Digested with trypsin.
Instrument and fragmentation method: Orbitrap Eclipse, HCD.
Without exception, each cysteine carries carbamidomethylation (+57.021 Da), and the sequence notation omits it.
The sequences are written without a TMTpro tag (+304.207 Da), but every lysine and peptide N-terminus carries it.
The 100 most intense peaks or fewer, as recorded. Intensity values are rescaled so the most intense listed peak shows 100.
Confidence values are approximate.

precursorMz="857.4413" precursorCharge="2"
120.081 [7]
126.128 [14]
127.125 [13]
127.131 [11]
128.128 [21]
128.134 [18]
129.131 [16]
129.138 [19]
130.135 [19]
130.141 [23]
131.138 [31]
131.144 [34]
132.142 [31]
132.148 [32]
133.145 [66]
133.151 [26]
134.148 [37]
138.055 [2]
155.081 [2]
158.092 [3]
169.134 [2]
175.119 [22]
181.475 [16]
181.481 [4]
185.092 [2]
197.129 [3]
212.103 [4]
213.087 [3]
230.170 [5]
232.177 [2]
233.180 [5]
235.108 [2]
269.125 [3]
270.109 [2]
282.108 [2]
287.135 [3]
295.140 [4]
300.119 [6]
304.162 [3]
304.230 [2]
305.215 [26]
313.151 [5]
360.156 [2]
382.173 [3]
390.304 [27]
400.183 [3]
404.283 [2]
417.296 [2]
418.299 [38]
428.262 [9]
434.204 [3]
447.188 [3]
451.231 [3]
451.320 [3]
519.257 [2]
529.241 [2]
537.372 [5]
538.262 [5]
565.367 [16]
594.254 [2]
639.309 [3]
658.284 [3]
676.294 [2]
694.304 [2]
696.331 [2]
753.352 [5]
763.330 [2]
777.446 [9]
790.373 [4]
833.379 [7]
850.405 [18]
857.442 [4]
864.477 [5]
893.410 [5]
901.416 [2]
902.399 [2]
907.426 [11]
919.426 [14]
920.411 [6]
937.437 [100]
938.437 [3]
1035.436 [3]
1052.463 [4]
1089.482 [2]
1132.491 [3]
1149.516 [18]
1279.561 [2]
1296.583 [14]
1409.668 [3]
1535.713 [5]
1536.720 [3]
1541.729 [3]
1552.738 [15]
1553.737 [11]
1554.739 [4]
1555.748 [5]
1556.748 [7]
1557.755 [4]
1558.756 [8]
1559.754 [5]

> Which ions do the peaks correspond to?
175.119 is y1 +R, 304.162 is y2 +E, 451.231 is y3 +F, 538.262 is y4 +S, 639.309 is y5 +T, 696.331 is y6 +G, 753.352 is y7 +G, 850.405 is y8 +P, 937.437 is y9 +S, 1052.463 is y10 +D, 1149.516 is y11 +P, 1296.583 is y12 +F, 418.299 is b1 +I, 565.367 is b2 +F, 777.446 is b4 +PD, 864.477 is b5 +S, 158.092 is y1-NH3, 287.135 is y2-NH3, 434.204 is y3-NH3, 833.379 is y8-NH3, 919.426 is y9-H2O, 920.411 is y9-NH3, 1035.436 is y10-NH3, 1132.491 is y11-NH3, 1279.561 is y12-NH3, 390.304 is a1, 537.372 is a2, 857.442 is parent++, 155.081 is int PG, 185.092 is int SP, 212.103 is int PGG, 213.087 is int PD, 235.108 is int SF, 282.108 is int PDS-H2O, 300.119 is int PDS, 313.151 is int PGGT, 360.156 is int FPD, 400.183 is int PGGTS, 447.188 is int FPDS, 120.081 is F immonium, 305.215 is tag ion, 126.128 is reporter ion, 127.125 is reporter ion, 127.131 is reporter ion, 128.128 is reporter ion, 128.134 is reporter ion, 129.131 is reporter ion, 129.138 is reporter ion, 130.135 is reporter ion, 130.141 is reporter ion, 131.138 is reporter ion, 131.144 is reporter ion, 132.142 is reporter ion, 132.148 is reporter ion, 133.145 is reporter ion, 133.151 is reporter ion, 134.148 is reporter ion, 938.437 is y9 isotope

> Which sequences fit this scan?
IFPDSPGGTSFER - confident

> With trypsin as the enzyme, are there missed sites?
The peptide contains none.

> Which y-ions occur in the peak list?
y1, y2, y3, y4, y5, y6, y7, y8, y9, y10, y11 and y12.